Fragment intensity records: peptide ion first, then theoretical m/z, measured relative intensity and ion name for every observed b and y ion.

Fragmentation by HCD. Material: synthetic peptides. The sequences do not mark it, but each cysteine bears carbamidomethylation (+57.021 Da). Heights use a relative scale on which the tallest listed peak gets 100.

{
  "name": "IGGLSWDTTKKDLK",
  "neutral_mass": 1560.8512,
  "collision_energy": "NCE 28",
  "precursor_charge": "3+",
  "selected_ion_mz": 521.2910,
  "moz": [147.113, 171.113, 228.134, 260.197, 341.218, 366.734, 375.224, 417.258, 428.250, 474.772, 503.319, 567.811, 594.325, 611.327, 631.414, 651.838, 667.869, 696.380, 708.380, 724.891, 729.357, 732.461, 833.509, 948.536, 1134.615, 1221.647, 1302.669],
  "I": [2, 9, 5, 12, 1, 1, 1, 1, 1, 1, 1, 3, 1, 16, 1, 7, 3, 28, 1, 100, 1, 1, 1, 2, 1, 1, 1],
  "assignment": ["y1", "b2", "b3", "y2", "b4", "y6^2+", "y3", "y7^2+", "b5", "y8^2+", "y4", "y9^2+", "b11^2+", "y10^2+", "y5", "b12^2+", "y11^2+", "y12^2+", "b13^2+", "y13^2+", "b7", "y6", "y7", "y8", "y9", "y10", "b12"]
}

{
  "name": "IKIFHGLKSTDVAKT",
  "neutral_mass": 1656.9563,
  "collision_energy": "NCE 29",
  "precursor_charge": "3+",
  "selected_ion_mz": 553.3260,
  "moz": [120.066, 242.186, 248.160, 319.198, 348.713, 355.270, 418.266, 469.303, 510.290, 512.819, 563.343, 578.820, 620.856, 634.341, 639.398, 652.354, 670.390, 696.419, 705.909, 708.896, 721.373, 769.956, 772.943, 809.503, 849.468, 1019.573],
  "I": [21, 22, 21, 7, 2, 10, 10, 5, 16, 3, 3, 21, 15, 4, 7, 29, 15, 8, 32, 100, 18, 5, 36, 7, 8, 7],
  "assignment": ["y1", "b2", "y2", "y3", "b6^2+", "b3", "y4", "b8^2+", "y10^2+", "b9^2+", "b10^2+", "y11^2+", "b11^2+", "y6", "b5", "y12^2+", "b12^2+", "b6", "b13^2+", "y13^2+", "y7", "b14^2+", "y14^2+", "b7", "y8", "y10"]
}

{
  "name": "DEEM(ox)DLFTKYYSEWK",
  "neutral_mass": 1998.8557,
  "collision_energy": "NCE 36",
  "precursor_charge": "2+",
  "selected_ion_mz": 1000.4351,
  "moz": [147.113, 245.077, 333.192, 374.119, 462.235, 521.155, 549.267, 636.182, 682.848, 712.330, 749.266, 875.393, 896.334, 1003.488, 1104.536, 1251.604, 1364.688, 1479.715],
  "I": [44, 86, 100, 77, 10, 13, 47, 28, 4, 38, 10, 50, 4, 26, 37, 30, 5, 4],
  "assignment": ["y1", "b2", "y2", "b3", "y3", "b4", "y4", "b5", "y10^2+", "y5", "b6", "y6", "b7", "y7", "y8", "y9", "y10", "y11"]
}

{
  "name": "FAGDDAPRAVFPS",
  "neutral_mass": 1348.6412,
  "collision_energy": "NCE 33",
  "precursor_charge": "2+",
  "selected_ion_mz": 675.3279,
  "moz": [106.050, 203.103, 219.113, 276.134, 350.171, 391.161, 415.693, 451.212, 500.746, 506.188, 574.280, 577.225, 622.807, 676.378, 773.430, 830.379, 844.468, 901.416, 959.495, 1000.485, 1074.521, 1131.543, 1147.553, 1202.580],
  "I": [1, 100, 21, 4, 11, 3, 1, 3, 2, 1, 1, 1, 1, 1, 14, 1, 15, 5, 8, 17, 3, 23, 25, 5],
  "assignment": ["y1", "y2", "b2", "b3", "y3", "b4", "b8^2+", "b9^2+", "b10^2+", "b5", "b11^2+", "b6", "b12^2+", "y6", "y7", "b8", "y8", "b9", "y9", "b10", "y10", "y11", "b11", "y12"]
}

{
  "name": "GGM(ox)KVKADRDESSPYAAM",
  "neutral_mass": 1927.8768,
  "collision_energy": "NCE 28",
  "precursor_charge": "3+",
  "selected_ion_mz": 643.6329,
  "moz": [150.058, 221.095, 262.086, 292.133, 390.181, 489.249, 552.249, 645.809, 689.325, 737.851, 819.383, 854.902, 890.420, 1074.536],
  "I": [47, 31, 1, 3, 1, 4, 1, 2, 22, 4, 53, 100, 59, 1],
  "assignment": ["y1", "y2", "b3", "y3", "b4", "b5", "y5", "b12^2+", "b13^2+", "b14^2+", "b15^2+", "b16^2+", "b17^2+", "b10"]
}

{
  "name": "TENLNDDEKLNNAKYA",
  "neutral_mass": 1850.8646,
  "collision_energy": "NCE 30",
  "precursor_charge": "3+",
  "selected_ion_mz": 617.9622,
  "moz": [231.098, 253.118, 345.140, 381.213, 452.250, 458.225, 461.261, 525.783, 566.293, 583.296, 640.810, 680.336, 697.831, 754.373, 793.420, 811.394, 875.916, 881.916, 921.515, 1050.558, 1165.585, 1280.612, 1394.655],
  "I": [100, 38, 37, 20, 7, 6, 4, 12, 8, 10, 17, 13, 51, 24, 10, 73, 8, 6, 4, 3, 3, 3, 5],
  "assignment": ["b2", "y2", "b3", "y3", "y4", "b4", "y8^2+", "y9^2+", "y5", "y10^2+", "y11^2+", "y6", "y12^2+", "y13^2+", "y7", "y14^2+", "y15^2+", "b15^2+", "y8", "y9", "y10", "y11", "y12"]
}

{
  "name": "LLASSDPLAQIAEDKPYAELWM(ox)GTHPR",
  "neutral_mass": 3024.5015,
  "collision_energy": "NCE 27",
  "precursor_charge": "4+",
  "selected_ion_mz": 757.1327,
  "moz": [175.119, 227.175, 272.172, 298.213, 357.671, 385.245, 409.231, 450.711, 507.253, 510.278, 534.601, 567.300, 571.774, 587.304, 607.293, 677.332, 684.356, 714.335, 720.018, 737.351, 743.697, 781.391, 797.440, 801.398, 813.742, 852.085, 858.912, 868.477, 881.095, 900.414, 910.106, 923.433, 933.785, 958.952, 971.480, 996.536, 1007.012, 1013.499, 1015.494, 1063.554, 1079.523, 1115.042, 1142.541, 1171.583, 1213.578, 1220.110, 1277.623, 1321.139, 1364.655, 1473.694],
  "I": [1, 86, 13, 16, 2, 4, 4, 4, 3, 1, 1, 9, 2, 5, 1, 2, 2, 10, 2, 7, 4, 2, 2, 7, 66, 16, 7, 1, 24, 10, 36, 10, 100, 39, 8, 2, 1, 3, 22, 2, 21, 15, 3, 5, 1, 19, 2, 2, 1, 3],
  "assignment": ["y1", "b2", "y2", "b3", "y6^2+", "b4", "y3", "y7^2+", "y8^2+", "y4", "y13^3+", "y5", "y9^2+", "b6", "y10^2+", "y17^3+", "b7", "y6", "y18^3+", "y12^2+", "y19^3+", "y20^3+", "b8", "y13^2+", "y21^3+", "y22^3+", "y14^2+", "b9", "y23^3+", "y7", "y24^3+", "y15^2+", "y25^3+", "y16^2+", "y26^3+", "b10", "b19^2+", "y8", "y17^2+", "b20^2+", "y18^2+", "y19^2+", "y9", "y20^2+", "y10", "y21^2+", "y22^2+", "y23^2+", "y24^2+", "y12"]
}

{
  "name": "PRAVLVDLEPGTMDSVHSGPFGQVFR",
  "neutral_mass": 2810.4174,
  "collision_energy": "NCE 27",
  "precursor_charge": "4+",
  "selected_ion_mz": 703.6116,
  "moz": [175.119, 269.179, 318.713, 322.187, 376.227, 421.256, 424.267, 425.732, 432.769, 454.243, 497.290, 537.351, 545.816, 566.288, 574.607, 606.336, 606.958, 636.419, 659.339, 690.371, 716.852, 751.446, 782.372, 829.749, 830.753, 832.896, 850.457, 853.428, 861.407, 864.530, 907.478, 909.933, 974.455, 993.573, 1131.569, 1230.638],
  "I": [3, 1, 1, 1, 24, 1, 4, 2, 12, 1, 17, 8, 1, 4, 1, 5, 100, 11, 5, 1, 7, 43, 8, 5, 1, 6, 3, 2, 12, 17, 7, 86, 3, 37, 4, 2],
  "assignment": ["y1", "b5^2+", "b6^2+", "y2", "b7^2+", "y3", "b4", "y7^2+", "b8^2+", "y8^2+", "b9^2+", "b5", "b10^2+", "y10^2+", "y16^3+", "y5", "y17^3+", "b6", "y12^2+", "b13^2+", "y13^2+", "b7", "y14^2+", "y23^3+", "b24^3+", "y15^2+", "y7", "y24^3+", "y16^2+", "b8", "y8", "y17^2+", "y18^2+", "b9", "y10", "y11"]
}

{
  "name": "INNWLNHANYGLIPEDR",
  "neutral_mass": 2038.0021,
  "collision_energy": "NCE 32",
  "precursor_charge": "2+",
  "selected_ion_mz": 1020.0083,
  "moz": [175.119, 228.134, 290.146, 342.177, 516.241, 528.257, 629.325, 642.820, 742.409, 755.383, 756.384, 799.431, 849.423, 892.442, 906.445, 962.494, 963.466, 963.480, 1076.537, 1077.522, 1147.574, 1240.586, 1284.633, 1297.607, 1398.676, 1410.691, 1511.760, 1523.775],
  "I": [28, 15, 21, 23, 100, 13, 14, 8, 4, 3, 5, 22, 8, 8, 5, 12, 17, 17, 34, 20, 36, 4, 34, 4, 36, 12, 15, 8],
  "assignment": ["y1", "b2", "y2", "b3", "y4", "b4", "y5", "y11^2+", "y6", "b6", "y13^2+", "y7", "y14^2+", "b7", "y15^2+", "y8", "y16^2+", "b8", "y9", "b9", "y10", "b10", "y11", "b11", "y12", "b12", "y13", "b13"]
}

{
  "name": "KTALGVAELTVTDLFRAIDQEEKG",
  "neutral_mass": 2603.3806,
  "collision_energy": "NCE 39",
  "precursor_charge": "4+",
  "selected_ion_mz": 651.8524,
  "moz": [204.134, 230.150, 285.684, 301.187, 321.203, 333.177, 385.724, 414.271, 442.266, 462.219, 471.293, 492.790, 570.361, 590.278, 596.801, 641.398, 653.344, 705.305, 710.857, 761.381, 770.441, 810.915, 861.439, 883.525, 889.426, 917.981, 984.572, 1045.527, 1192.596],
  "I": [100, 7, 2, 7, 4, 34, 5, 18, 15, 11, 39, 9, 81, 22, 6, 59, 19, 14, 19, 58, 98, 24, 32, 20, 3, 8, 9, 3, 3],
  "assignment": ["y2", "b2", "b6^2+", "b3", "b7^2+", "y3", "b8^2+", "b4", "b9^2+", "y4", "b5", "b10^2+", "b6", "y5", "y10^2+", "b7", "y11^2+", "y6", "y12^2+", "y13^2+", "b8", "y14^2+", "y15^2+", "b9", "y8", "y16^2+", "b10", "y9", "y10"]
}

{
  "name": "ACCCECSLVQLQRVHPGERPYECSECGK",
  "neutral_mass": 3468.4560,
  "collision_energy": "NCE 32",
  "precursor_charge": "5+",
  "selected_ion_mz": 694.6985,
  "moz": [147.113, 204.134, 232.075, 364.165, 392.106, 472.196, 523.554, 552.136, 580.240, 643.269, 654.297, 696.983, 734.677, 736.301, 777.364, 784.827, 810.386, 848.081, 853.357, 877.092, 930.435, 973.450, 1026.793],
  "I": [29, 28, 65, 43, 12, 6, 36, 5, 8, 5, 6, 24, 34, 18, 100, 64, 94, 22, 10, 40, 32, 29, 10],
  "assignment": ["y1", "y2", "b2", "y3", "b3", "y11^3+", "y13^3+", "b4", "y5", "y10^2+", "y16^3+", "y17^3+", "y18^3+", "y12^2+", "y19^3+", "y13^2+", "y20^3+", "y21^3+", "y14^2+", "y22^3+", "y23^3+", "y24^3+", "y25^3+"]
}

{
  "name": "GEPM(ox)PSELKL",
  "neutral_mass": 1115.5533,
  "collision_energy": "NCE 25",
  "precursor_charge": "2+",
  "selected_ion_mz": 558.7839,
  "moz": [132.102, 187.071, 260.197, 284.124, 373.281, 417.225, 431.159, 465.752, 686.408, 833.444, 857.371, 930.496],
  "I": [1, 5, 1, 1, 2, 1, 1, 100, 9, 1, 1, 11],
  "assignment": ["y1", "b2", "y2", "b3", "y3", "y7^2+", "b4", "y8^2+", "y6", "y7", "b8", "y8"]
}

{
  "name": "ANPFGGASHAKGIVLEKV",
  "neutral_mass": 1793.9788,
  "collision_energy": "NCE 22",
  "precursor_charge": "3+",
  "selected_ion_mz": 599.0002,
  "moz": [118.086, 186.087, 246.181, 283.140, 375.224, 430.208, 443.292, 478.811, 487.230, 488.308, 547.340, 548.270, 587.376, 590.856, 604.812, 626.375, 654.885, 683.396, 756.930, 775.410, 805.457, 839.457],
  "I": [1, 39, 2, 3, 1, 4, 1, 1, 1, 1, 1, 1, 1, 1, 1, 1, 6, 30, 14, 1, 100, 1],
  "assignment": ["y1", "b2", "y2", "b3", "y3", "b4", "y8^2+", "y9^2+", "b5", "y4", "y10^2+", "b12^2+", "y5", "y11^2+", "b13^2+", "y12^2+", "y13^2+", "y14^2+", "y15^2+", "b16^2+", "y16^2+", "b17^2+"]
}

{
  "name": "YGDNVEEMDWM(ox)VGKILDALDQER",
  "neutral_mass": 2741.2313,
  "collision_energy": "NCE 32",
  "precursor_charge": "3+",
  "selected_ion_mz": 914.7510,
  "moz": [175.119, 221.092, 336.119, 432.220, 450.162, 547.247, 549.230, 629.344, 660.331, 678.878, 731.368, 752.395, 845.435, 846.395, 902.949, 959.479, 968.469, 1032.990, 1072.563, 1097.511, 1098.503, 1200.658, 1257.680, 1290.091, 1356.748],
  "I": [28, 37, 37, 77, 55, 22, 38, 11, 24, 11, 100, 32, 59, 93, 20, 100, 38, 38, 77, 89, 54, 23, 66, 14, 35],
  "assignment": ["y1", "b2", "b3", "y3", "b4", "y4", "b5", "y11^2+", "y5", "y12^2+", "y6", "y13^2+", "y14^2+", "y7", "y15^2+", "y8", "y16^2+", "y17^2+", "y9", "y18^2+", "b19^2+", "y10", "y11", "y22^2+", "y12"]
}